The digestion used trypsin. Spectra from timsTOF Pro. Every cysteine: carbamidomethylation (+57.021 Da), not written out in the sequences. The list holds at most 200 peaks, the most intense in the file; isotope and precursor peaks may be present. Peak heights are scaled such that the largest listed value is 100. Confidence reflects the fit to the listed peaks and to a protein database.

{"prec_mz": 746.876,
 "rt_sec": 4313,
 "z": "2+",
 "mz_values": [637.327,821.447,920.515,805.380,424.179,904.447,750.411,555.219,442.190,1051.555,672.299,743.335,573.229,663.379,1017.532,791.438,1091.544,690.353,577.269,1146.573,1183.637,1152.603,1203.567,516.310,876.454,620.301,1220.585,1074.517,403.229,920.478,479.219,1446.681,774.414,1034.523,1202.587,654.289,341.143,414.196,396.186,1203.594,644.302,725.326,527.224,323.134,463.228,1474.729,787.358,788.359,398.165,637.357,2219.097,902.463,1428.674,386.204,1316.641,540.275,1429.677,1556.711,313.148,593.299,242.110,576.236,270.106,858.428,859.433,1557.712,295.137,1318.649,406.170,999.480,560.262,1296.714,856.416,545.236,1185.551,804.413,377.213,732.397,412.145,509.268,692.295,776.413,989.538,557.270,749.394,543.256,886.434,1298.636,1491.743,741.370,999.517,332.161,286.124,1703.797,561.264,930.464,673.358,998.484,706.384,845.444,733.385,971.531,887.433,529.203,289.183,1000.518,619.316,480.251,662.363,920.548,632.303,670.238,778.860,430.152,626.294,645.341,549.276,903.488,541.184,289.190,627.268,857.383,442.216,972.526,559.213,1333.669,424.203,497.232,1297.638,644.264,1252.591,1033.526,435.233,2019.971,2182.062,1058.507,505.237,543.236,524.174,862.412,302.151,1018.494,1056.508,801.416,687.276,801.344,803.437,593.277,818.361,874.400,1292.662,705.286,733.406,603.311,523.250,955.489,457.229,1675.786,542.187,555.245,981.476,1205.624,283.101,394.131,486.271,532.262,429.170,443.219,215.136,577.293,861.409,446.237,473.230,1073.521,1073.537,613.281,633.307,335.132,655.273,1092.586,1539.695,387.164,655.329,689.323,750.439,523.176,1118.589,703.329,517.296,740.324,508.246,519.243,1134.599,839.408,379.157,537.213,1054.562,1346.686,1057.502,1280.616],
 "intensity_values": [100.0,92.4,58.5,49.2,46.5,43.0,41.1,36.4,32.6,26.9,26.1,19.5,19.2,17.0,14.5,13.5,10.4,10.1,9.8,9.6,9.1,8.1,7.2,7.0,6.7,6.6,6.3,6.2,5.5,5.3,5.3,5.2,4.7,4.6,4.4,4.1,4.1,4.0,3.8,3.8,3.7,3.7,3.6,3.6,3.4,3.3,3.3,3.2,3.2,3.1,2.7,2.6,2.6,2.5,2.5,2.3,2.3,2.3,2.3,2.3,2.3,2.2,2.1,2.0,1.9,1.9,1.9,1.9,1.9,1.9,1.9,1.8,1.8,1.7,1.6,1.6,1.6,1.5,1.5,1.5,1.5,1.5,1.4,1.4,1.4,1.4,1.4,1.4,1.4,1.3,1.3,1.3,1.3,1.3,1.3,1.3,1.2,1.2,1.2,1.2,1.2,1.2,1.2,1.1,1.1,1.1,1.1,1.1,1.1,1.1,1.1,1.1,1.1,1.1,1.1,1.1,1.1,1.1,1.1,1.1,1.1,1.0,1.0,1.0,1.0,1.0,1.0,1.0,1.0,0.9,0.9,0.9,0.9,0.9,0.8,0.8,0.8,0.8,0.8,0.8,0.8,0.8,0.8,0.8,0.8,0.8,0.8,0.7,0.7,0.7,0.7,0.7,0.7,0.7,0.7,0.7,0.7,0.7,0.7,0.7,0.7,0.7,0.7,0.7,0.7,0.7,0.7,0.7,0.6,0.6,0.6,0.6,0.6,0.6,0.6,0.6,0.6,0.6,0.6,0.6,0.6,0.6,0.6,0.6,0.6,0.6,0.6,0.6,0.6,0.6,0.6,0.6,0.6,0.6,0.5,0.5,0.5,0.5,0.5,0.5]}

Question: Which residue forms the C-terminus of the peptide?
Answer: Arginine [R].

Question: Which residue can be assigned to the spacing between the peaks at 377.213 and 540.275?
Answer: With a residue mass of 163.063, tyrosine (Y) matches the gap of 163.062.

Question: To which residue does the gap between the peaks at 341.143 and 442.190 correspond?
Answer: Gap of 101.047 observed, consistent with residue mass 101.048 for threonine (T).

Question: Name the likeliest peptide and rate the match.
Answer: (-17.03)-QASATMVALPYTTR
P(correct): 99%

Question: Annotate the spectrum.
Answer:
y5 637.327
y7 821.447
y8 920.515
b5-H2O 424.179
y6 750.411
b6-H2O 555.219
b5 442.190
y9 1051.555
b7 672.299
b8 743.335
b6 573.229
y10 1152.603
y5-NH3 620.301
y9-NH3 1034.523
b7-H2O 654.289
b4 341.143
a5 414.196
a7 644.302
b8-H2O 725.326
b4-H2O 323.134
y4 540.275
a4 313.148
a3 242.110
b3 270.106
b9 856.416
a6 545.236
y7-NH3 804.413
y3 377.213
y6-H2O 732.397
internal TMV 332.161
y6-NH3 733.385
y5-H2O 619.316
y8-NH3 903.488
internal MVA 302.151
y7-H2O 803.437
y12-H2O 1292.662
y6-H2O 13C 733.406
y4-NH3 523.250
y11-H2O 1205.624
b7-NH3 655.273
y10-H2O 1134.599